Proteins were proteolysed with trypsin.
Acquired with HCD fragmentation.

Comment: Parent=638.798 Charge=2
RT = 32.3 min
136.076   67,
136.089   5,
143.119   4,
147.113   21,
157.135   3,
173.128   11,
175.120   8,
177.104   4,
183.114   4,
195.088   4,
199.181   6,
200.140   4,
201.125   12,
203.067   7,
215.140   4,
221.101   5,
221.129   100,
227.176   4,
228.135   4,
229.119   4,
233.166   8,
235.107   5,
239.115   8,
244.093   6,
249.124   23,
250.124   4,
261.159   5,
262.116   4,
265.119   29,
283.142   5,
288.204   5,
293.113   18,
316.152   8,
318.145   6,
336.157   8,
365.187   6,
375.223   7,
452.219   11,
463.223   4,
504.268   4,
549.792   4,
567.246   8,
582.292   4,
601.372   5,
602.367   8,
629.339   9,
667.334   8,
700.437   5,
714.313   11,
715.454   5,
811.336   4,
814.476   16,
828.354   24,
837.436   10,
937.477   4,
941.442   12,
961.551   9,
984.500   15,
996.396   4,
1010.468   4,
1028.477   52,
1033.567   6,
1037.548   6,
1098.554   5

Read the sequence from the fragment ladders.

For the precursor at m/z 638.798 in charge state 2+, the neutral mass is 1275.581 Da.

Starting from water plus a proton (19.018), the y series reads from the C-terminus:
y1 147.113: +128.095 = K
y3 365.187: +218.074 = a mass that would fit A + M(+15.99), or M + S
y4 452.219: +87.032 = S
y5 567.246: +115.027 = D
y6 714.313: +147.067 = F
y7 828.354: +114.041 = N
y8 941.442: +113.088 = L/I
y9 1028.477: +87.035 = S
Final y -> MH+: 248.11 = a mass that would fit F + T

b-ion series, N-terminus onward, starting at 1.007 (a proton):
b2 249.124: +248.117 = a mass that would fit F + T
b3 336.157: +87.033 = S

From these steps alone: <248.117>SLNFDS<218.074>K. Any L could be I.

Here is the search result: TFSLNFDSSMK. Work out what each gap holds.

248.117: TF, 248.116 by calculation
218.074: SM, 218.073 by calculation
Its calculated mass is 1275.581 Da, and the precursor gives 1275.581.

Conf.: firm
Ion assignments: 147.113 y1, 365.187 y3, 452.219 y4, 567.246 y5, 714.313 y6, 828.354 y7, 941.442 y8, 1028.477 y9, 249.124 b2, 336.157 b3, 811.336 y7-NH3, 1010.468 y9-H2O, 318.145 b3-H2O, 221.129 a2, 173.128 int(SL-CO), 183.114 int(SL-H2O), 200.140 int(LN-CO), 201.125 int(SL), 203.067 int(DS), 228.135 int(LN), 235.107 int(FS)